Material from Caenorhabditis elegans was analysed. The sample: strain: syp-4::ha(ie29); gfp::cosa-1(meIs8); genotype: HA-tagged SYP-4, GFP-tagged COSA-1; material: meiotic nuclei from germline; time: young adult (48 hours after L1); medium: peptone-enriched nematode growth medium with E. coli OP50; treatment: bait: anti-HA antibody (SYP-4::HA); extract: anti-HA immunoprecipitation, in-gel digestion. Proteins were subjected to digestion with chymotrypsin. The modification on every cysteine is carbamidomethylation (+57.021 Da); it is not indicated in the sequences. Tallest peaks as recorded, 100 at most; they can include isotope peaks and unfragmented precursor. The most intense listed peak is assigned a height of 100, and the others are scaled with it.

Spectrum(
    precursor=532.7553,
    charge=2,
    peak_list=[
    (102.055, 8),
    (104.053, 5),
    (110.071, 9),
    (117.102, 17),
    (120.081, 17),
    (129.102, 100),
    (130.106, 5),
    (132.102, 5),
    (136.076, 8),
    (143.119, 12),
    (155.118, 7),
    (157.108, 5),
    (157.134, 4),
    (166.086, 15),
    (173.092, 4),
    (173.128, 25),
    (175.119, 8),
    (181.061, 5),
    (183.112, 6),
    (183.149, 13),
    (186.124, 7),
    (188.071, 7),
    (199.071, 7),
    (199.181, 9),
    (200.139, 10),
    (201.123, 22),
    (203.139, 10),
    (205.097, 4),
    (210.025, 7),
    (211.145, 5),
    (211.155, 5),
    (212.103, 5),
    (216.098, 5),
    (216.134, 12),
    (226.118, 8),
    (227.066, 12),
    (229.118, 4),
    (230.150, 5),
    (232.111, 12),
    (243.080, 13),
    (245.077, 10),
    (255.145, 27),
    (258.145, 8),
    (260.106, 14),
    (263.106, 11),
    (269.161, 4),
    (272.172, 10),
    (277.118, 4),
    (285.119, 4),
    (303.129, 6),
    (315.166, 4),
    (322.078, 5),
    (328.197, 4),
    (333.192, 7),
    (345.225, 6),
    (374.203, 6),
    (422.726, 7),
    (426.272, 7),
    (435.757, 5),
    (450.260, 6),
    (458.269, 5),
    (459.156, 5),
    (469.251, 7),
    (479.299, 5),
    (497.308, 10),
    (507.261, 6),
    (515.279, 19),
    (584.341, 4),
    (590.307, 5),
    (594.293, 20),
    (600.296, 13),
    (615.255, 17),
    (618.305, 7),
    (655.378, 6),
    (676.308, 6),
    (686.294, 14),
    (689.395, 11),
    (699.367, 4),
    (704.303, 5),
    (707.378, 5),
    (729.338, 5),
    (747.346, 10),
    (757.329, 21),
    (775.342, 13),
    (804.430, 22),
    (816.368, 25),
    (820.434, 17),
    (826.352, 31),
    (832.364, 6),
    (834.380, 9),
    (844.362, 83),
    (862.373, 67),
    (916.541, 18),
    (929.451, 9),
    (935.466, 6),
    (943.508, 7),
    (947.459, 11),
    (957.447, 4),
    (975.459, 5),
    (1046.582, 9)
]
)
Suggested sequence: EDMTRAASIA - 99%
Error: -0.7 ppm
Explained intensity: 30%
Cleavages seen: 7 of 9
Source protein: Probable aconitate hydratase, mitochondrial (aco-2, P34455)
Protein positions: 388-397
Protein's organism: Caenorhabditis elegans
Order taken from the database: T4-A6
Peak labels: 844.36 b(8)-H2O, 862.37 b(8), 757.33 b(7)-H2O, 820.43 y(8), 615.26 b(5)-H2O, 686.29 b(6)-H2O, 775.34 b(7), 227.07 b(2)-H2O, 689.40 y(7), 947.46 a(9), 245.08 b(2), 747.35 a(7), 203.14 y(2), 834.38 a(8), 102.06 a(1), 935.47 y(9), 676.31 a(6), 104.05 imm M, 704.30 b(6), 975.46 b(9), 459.16 b(4)-H2O, 957.45 b(9)-H2O